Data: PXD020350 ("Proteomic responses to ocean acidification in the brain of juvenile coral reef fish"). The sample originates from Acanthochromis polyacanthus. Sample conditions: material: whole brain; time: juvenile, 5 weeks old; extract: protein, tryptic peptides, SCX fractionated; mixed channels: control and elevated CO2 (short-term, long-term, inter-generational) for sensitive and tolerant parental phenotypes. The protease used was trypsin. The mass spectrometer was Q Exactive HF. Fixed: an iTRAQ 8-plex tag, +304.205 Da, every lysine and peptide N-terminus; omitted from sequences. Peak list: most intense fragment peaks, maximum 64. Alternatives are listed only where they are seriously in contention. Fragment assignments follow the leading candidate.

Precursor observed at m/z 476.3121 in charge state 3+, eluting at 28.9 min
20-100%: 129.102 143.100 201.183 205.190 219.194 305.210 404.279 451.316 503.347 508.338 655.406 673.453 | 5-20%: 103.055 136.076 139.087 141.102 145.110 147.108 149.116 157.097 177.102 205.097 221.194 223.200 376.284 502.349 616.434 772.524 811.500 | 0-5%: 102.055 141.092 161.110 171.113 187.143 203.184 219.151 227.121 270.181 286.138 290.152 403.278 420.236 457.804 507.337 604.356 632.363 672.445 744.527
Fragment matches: 404.279 b1, 508.338 y2, 503.347 b2, 673.453 b4, 655.406 y3, 451.316 y1, 305.210 whole tag, 129.102 int GV-CO, 616.434 b3, 772.524 b5, 376.284 a1, 205.097 int FG, 811.500 y5, 157.097 int GV, 177.102 int FG-CO, 270.181 int VIG, 171.113 int IG, 744.527 a5
Hits:
1. VVIGVFGK	high, 99%
Formula: C54[13C]14H115N15[15N]2O15
Calculated monoisotopic mass: 1425.9169 Da
Bond coverage: 7 of 7
Species: Acanthochromis polyacanthus
Order not fixed by the main ion series: none